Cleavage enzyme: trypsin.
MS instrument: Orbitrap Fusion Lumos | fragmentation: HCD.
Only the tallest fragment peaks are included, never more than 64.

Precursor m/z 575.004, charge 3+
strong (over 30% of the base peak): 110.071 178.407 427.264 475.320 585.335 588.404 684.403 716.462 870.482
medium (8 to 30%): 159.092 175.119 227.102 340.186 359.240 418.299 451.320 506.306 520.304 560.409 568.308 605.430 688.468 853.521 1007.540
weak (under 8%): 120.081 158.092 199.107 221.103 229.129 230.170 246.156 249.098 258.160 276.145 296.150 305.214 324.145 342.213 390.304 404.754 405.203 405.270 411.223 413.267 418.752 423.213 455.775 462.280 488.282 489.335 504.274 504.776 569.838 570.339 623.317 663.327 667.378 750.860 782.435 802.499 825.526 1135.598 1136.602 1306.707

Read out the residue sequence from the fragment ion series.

Charge 3+ and m/z 575.004 put the neutral mass of the precursor at 1721.990 Da.

Series: y; read from: C-terminus; start: water plus a proton (19.018):
y1 175.119: +156.101 = R
y2 246.156: +71.037 = A
y3 359.240: +113.084 = L/I
y4 488.282: +129.042 = E
y5 585.335: +97.053 = P
y6 684.403: +99.068 = V
y7 870.482: +186.079 = W
y8 1007.540: +137.058 = H
y9 1135.598: +128.058 = Q
How far from the last y ion to MH+? 587.40 = a gap, left open

b series from the N-terminal end, starting value H+ (1.007):
b1 418.299: +417.292 = L/I with the terminal +304.21
b2 475.320: +57.021 = G
b3 588.404: +113.084 = L/I
b4 716.462: +128.058 = Q
b5 853.521: +137.059 = H

Peptide: (tmtpro)-LGLQHWVPELAR | calculated mass: 1721.990 Da. Telling L from I takes more than these masses.

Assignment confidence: 0.99
Peak labels:
immonium H	110.071
y_1-NH3	158.092
immonium W	159.092
y_1	175.119
internal PE-CO	199.107
internal PE	227.102
y_2-NH3	229.129
y_2	246.156
internal HW-CO	296.150
tag ion	305.214
internal HW	324.145
internal PEL	340.186
y_3-NH3	342.213
y_3	359.240
a_1	390.304
internal PELA	411.223
b_1	418.299
b_5-NH3(2+)	418.752
internal HWV	423.213
b_5(2+)	427.264
b_2	475.320
y_4	488.282
y_8(2+)	504.274
b_6(2+)	520.304
a_3	560.409
y_9(2+)	568.308
b_7(2+)	569.838
b_7(2+) M+1	570.339
y_5	585.335
b_3	588.404
y_6-NH3	667.378
y_6	684.403
a_4	688.468
b_4	716.462
a_5	825.526
b_5	853.521
y_7	870.482
y_8	1007.540
y_9	1135.598
y_9 M+1	1136.602